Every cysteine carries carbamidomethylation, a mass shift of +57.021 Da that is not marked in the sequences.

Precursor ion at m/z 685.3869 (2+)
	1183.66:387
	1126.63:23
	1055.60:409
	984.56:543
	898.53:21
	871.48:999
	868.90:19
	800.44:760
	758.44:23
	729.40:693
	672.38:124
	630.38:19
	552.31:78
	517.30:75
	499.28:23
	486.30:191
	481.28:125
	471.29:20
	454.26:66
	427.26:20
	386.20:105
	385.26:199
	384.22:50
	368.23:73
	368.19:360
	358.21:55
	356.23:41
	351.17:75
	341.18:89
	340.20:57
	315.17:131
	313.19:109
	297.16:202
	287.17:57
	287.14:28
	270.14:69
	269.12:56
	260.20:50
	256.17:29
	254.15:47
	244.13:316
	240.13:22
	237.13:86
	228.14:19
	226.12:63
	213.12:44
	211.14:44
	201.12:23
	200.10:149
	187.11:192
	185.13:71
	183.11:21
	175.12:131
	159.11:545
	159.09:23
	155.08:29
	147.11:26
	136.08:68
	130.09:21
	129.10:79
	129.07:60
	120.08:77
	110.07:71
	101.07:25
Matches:
#1 SVGAALAAGWTPLR (0.90)
Theoretical neutral mass: 1368.7514 Da; Intensity explained: 84%; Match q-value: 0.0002
Marked peaks:
	1183.66:387 = y(12)
	1126.63:23 = unknown
	1055.60:409 = y(10)
	984.56:543 = y(9)
	898.53:21 = unknown
	871.48:999 = y(8)
	868.90:19 = unknown
	800.44:760 = y(7)
	758.44:23 = unknown
	729.40:693 = y(6)
	672.38:124 = y(5)
	630.38:19 = unknown
	552.31:78 = b(7)-H2O
	517.30:75 = unknown
	499.28:23 = b(6)
	486.30:191 = y(4)
	481.28:125 = b(6)-H2O
	471.29:20 = a(6)
	454.26:66 = unknown
	427.26:20 = unknown
	386.20:105 = b(5)
	385.26:199 = y(3)
	384.22:50 = unknown
	368.23:73 = y(3)-NH3
	368.19:360 = b(5)-H2O
	358.21:55 = a(5)
	356.23:41 = unknown
	351.17:75 = unknown
	341.18:89 = unknown
	340.20:57 = unknown
	315.17:131 = b(4)
	313.19:109 = GAAL internal
	297.16:202 = b(4)-H2O
	287.17:57 = a(4)
	287.14:28 = unknown
	270.14:69 = unknown
	269.12:56 = unknown
	260.20:50 = unknown
	256.17:29 = AAL internal
	254.15:47 = unknown
	244.13:316 = b(3)
	240.13:22 = unknown
	237.13:86 = unknown
	228.14:19 = VGA internal
	226.12:63 = b(3)-H2O
	213.12:44 = unknown
	211.14:44 = PL internal
	201.12:23 = unknown
	200.10:149 = GAA internal
	187.11:192 = b(2)
	185.13:71 = AL internal
	183.11:21 = unknown
	175.12:131 = y(1)
	159.11:545 = a(2)
	159.09:23 = imm. W
	155.08:29 = unknown
	147.11:26 = unknown
	136.08:68 = unknown
	130.09:21 = unknown
	129.10:79 = unknown
	129.07:60 = GA internal
	120.08:77 = unknown
	110.07:71 = unknown
	101.07:25 = GA-CO internal

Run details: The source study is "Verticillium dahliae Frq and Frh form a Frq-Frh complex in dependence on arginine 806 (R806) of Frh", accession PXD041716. The analysed material came from Verticillium dahliae JR2. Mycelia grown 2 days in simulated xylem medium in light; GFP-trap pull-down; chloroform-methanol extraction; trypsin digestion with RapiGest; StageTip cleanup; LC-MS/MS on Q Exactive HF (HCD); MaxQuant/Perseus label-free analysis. Experimental condition: strain: JR2; material: mycelium; medium: simulated xylem medium; time: 2 days; extract: GFP pull-down eluate. Proteins were cut into peptides with trypsin. MS instrument: Q Exactive HF. Processing: isotope clusters collapsed and converted to charge 1; other peaks left as measured.